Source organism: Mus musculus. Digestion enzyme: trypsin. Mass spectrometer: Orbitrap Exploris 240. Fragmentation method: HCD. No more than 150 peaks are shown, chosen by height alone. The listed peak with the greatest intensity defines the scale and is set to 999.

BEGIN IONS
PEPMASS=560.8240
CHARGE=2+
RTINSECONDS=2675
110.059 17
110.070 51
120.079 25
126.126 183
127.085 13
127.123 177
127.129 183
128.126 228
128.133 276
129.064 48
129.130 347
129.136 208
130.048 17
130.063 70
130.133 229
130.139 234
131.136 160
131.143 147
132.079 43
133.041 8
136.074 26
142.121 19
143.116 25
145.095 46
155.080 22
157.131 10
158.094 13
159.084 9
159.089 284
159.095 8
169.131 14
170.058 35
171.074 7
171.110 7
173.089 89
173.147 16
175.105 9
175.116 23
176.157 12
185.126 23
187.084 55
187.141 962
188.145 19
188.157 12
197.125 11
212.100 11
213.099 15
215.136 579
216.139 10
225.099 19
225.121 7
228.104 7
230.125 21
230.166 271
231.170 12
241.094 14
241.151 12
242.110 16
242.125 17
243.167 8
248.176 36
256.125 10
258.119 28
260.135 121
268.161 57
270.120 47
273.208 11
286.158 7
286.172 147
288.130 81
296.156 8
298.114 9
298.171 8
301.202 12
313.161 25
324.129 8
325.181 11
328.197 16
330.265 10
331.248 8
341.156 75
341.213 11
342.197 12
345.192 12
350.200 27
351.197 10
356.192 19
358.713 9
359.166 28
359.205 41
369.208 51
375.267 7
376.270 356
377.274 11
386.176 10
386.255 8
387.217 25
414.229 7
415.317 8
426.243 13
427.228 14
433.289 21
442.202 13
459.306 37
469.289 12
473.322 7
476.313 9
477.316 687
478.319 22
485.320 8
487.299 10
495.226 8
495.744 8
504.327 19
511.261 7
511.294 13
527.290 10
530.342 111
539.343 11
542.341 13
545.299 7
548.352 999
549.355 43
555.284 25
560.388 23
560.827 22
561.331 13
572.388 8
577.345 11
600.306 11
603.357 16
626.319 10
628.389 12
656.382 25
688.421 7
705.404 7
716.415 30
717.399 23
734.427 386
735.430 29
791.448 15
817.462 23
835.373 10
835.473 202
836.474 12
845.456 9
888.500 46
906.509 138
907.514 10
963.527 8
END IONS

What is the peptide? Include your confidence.
TLATWATK(+229.16), 99%

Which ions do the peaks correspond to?
126.126 -> tag reporter, 127.123 -> tag reporter, 127.129 -> tag reporter, 128.126 -> tag reporter, 128.133 -> tag reporter, 129.130 -> tag reporter, 129.136 -> tag reporter, 130.133 -> tag reporter, 130.139 -> tag reporter, 131.136 -> tag reporter, 131.143 -> tag reporter, 145.095 -> internal AT-CO, 155.080 -> internal AT-H2O, 157.131 -> internal LA-CO, 159.089 -> imm W, 173.089 -> internal AT, 185.126 -> internal LA, 187.141 -> a2, 188.145 -> a2 iso1, 197.125 -> b2-H2O, 215.136 -> b2, 216.139 -> b2 iso1, 230.125 -> internal WA-CO, 230.166 -> tag ion, 231.170 -> tag ion iso1, 258.119 -> internal WA, 260.135 -> internal TW-CO, 268.161 -> b3-H2O, 270.120 -> internal TW-H2O, 286.172 -> b3, 288.130 -> internal TW, 341.156 -> internal ATW-H2O, 358.713 -> y4-H2O²⁺, 359.166 -> internal ATW, 359.205 -> y4-NH3²⁺, 369.208 -> b4-H2O, 376.270 -> y1, 377.274 -> y1 iso1, 387.217 -> b4, 459.306 -> y2-H2O, 477.316 -> y2, 478.319 -> y2 iso1, 530.342 -> y3-H2O, 548.352 -> y3, 549.355 -> y3 iso1, 555.284 -> b5-H2O, 560.827 -> prec²⁺, 561.331 -> prec²⁺ iso1, 626.319 -> b6-H2O, 716.415 -> y4-H2O, 717.399 -> y4-NH3, 734.427 -> y4, 735.430 -> y4 iso1, 817.462 -> y5-H2O, 835.473 -> y5, 836.474 -> y5 iso1, 888.500 -> y6-H2O, 906.509 -> y6, 907.514 -> y6 iso1

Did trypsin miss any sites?
No missed sites.

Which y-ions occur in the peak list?
y1, y2, y3, y4, y5 and y6.

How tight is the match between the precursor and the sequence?
Theoretical m/z = 560.8318, thus error = -14.0 ppm.

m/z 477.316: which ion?
m/z 477.316, ion y2, the last 2 residues (TK), charge 1+.